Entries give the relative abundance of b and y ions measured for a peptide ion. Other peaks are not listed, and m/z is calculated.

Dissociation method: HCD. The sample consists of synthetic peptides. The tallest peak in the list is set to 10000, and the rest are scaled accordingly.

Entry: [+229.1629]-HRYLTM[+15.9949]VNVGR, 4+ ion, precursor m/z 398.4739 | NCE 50
	262.169,10000 "b2(2+)"
	175.119,5298 "y1"
	232.140,4800 "y2"
	331.209,3501 "y3"
	343.700,3501 "b3(2+)"
	400.242,2200 "b4(2+)"
	445.252,1600 "y4"
	367.229,1500 "b1"
	450.766,1300 "b5(2+)"
	523.330,500 "b2"
	184.118,400 "b1(2+)"
	686.394,300 "b3"
	544.320,200 "y5"
	799.478,200 "b4"
	229.469,100 "b3(3+)"

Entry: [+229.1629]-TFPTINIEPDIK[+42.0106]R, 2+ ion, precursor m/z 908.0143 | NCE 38
	331.218,10000 "b1"
	458.309,9600 "y3"
	478.286,7402 "b2"
	670.388,6001 "y5"
	175.119,4299 "y1"
	1337.742,3201 "y11"
	676.387,1899 "b4"
	903.514,1801 "b6"
	1026.558,1200 "y8"
	789.471,1100 "b5"
	1145.640,1100 "b8"
	345.224,1000 "y2"
	799.431,900 "y6"
	1016.598,700 "b7"
	1484.811,700 "y12"
	912.515,600 "y7"
	1139.642,500 "y9"
	1240.690,500 "y10"
	1357.720,400 "b10"
	669.375,300 "y11(2+)"
	575.339,200 "b3"
	742.909,100 "y12(2+)"

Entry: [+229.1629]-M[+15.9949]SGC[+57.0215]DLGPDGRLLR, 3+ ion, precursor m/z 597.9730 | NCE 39
	498.801,10000 "y9(2+)"
	307.708,8999 "y5(2+)"
	175.119,3301 "y1"
	664.841,1801 "y12(2+)"
	442.259,1100 "y8(2+)"
	708.357,1100 "y13(2+)"
	796.317,1000 "b5"
	614.410,900 "y5"
	401.287,800 "y3"
	413.748,600 "y7(2+)"
	288.203,400 "y2"
	521.259,400 "b3"
	377.206,300 "b1"
	556.315,300 "y10(2+)"
	883.511,200 "y8"
	464.238,100 "b2"
	636.330,100 "y11(2+)"
	826.489,100 "y7"